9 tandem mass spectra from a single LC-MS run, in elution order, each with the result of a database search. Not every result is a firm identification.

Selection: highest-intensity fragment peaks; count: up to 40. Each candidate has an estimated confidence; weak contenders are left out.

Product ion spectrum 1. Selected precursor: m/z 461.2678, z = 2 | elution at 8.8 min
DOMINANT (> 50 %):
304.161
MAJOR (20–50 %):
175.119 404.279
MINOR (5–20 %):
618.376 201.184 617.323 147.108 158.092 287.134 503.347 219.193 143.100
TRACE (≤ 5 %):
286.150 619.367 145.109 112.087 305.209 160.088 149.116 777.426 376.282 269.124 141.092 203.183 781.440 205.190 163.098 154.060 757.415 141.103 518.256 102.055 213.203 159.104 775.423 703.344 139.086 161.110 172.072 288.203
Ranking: not identified

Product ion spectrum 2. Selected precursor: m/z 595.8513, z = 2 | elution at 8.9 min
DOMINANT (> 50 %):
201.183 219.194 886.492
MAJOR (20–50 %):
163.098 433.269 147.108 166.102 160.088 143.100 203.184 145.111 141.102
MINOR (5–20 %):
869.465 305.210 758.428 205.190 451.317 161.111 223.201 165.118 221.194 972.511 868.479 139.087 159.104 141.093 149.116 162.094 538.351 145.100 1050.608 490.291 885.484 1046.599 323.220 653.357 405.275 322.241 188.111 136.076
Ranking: {"[iTRAQ8plex]-QGYLHIR": "30%", "other": "70%"}
Peaks accounted for: 758.428 -> y6 | 433.269 -> b1 +[iTRAQ8plex]-Q | 490.291 -> b2 +G | 653.357 -> b3 +Y | 885.484 -> b5-H2O | 405.275 -> a1 | 136.076 -> imm. Y | 305.210 -> whole tag

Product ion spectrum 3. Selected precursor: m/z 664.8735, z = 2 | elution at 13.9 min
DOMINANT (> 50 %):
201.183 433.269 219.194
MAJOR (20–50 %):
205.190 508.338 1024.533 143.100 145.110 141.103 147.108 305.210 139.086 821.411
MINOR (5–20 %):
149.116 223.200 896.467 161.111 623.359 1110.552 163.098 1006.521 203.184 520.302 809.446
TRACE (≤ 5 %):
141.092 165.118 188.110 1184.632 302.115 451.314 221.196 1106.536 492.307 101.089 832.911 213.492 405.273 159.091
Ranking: unassigned

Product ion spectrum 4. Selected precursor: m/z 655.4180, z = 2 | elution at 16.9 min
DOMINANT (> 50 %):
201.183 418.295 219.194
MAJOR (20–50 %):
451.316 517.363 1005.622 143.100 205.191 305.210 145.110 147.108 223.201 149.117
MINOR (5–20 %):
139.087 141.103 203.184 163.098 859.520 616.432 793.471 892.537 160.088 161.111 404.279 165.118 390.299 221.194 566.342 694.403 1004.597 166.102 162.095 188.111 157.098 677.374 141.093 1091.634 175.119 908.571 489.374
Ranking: no confident match

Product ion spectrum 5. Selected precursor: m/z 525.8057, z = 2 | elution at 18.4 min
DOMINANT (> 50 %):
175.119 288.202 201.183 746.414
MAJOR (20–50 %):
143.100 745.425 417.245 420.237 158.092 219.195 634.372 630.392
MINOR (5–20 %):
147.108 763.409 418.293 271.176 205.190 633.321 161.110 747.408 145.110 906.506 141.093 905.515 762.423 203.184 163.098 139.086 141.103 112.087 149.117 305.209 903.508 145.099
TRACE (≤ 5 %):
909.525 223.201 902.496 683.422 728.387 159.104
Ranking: unidentified

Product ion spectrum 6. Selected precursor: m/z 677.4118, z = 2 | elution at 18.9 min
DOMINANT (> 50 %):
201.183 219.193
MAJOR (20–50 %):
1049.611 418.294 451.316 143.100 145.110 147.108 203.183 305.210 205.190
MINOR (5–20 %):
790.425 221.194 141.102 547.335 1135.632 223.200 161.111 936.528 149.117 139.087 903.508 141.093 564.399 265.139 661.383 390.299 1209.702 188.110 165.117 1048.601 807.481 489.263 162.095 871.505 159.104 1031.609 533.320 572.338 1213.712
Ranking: no reliable match

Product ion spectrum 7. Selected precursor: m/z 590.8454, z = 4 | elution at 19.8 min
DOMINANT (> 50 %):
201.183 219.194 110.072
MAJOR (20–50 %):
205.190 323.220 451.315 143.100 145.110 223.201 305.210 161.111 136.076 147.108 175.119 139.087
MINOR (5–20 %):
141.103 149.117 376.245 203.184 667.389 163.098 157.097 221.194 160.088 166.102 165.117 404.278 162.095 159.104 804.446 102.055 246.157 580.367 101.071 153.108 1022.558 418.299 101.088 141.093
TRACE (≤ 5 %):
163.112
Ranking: unidentified

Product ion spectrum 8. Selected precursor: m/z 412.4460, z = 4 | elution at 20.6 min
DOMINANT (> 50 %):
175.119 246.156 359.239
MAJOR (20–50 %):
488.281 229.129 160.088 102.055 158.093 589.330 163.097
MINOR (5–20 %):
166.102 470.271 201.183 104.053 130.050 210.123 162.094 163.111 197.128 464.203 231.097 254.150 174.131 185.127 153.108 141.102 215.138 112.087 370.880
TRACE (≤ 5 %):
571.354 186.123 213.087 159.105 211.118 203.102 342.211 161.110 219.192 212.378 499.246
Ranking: unknown

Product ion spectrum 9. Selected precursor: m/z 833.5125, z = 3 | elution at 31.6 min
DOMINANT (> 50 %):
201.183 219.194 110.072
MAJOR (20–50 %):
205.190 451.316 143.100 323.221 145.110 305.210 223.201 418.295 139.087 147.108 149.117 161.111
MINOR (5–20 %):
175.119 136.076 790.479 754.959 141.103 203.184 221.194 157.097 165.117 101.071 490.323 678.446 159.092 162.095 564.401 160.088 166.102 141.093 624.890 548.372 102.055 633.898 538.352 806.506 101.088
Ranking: {"[iTRAQ8plex]-IK[iTRAQ8plex]ELSSIEALQNLK[iTRAQ8plex]": "90%", "[iTRAQ8plex]-IK[iTRAQ8plex]ELSTVEALQNLK[iTRAQ8plex]": "10%"}
The fragments do not clearly separate these candidates.
Peaks accounted for, assuming the first: 451.316 -> y1 +K[iTRAQ8plex] | 564.401 -> y2 +L | 678.446 -> y3 +N | 806.506 -> y4 +Q | 418.295 -> b1 +[iTRAQ8plex]-I | 490.323 -> b3^2 +K[iTRAQ8plex]E | 633.898 -> b6^2 +LSS | 754.959 -> b8^2 +IE | 790.479 -> b9^2 +A | 538.352 -> b4-NH3^2 | 624.890 -> b6-H2O^2 | 101.071 -> imm. Q | 102.055 -> imm. E | 305.210 -> whole tag

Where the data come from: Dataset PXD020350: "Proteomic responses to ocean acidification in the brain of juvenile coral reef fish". organism=Acanthochromis polyacanthus. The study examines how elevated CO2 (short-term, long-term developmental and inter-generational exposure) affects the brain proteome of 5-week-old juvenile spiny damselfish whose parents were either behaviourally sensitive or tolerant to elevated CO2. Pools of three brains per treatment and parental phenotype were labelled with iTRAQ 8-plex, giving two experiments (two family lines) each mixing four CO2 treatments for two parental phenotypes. The sample: material: whole brain; time: juvenile, 5 weeks old; extract: protein, tryptic peptides, SCX fractionated; mixed channels: control and elevated CO2 (short-term, long-term, inter-generational) for sensitive and tolerant parental phenotypes. Proteolytic enzyme: trypsin. The instrument was Q Exactive HF.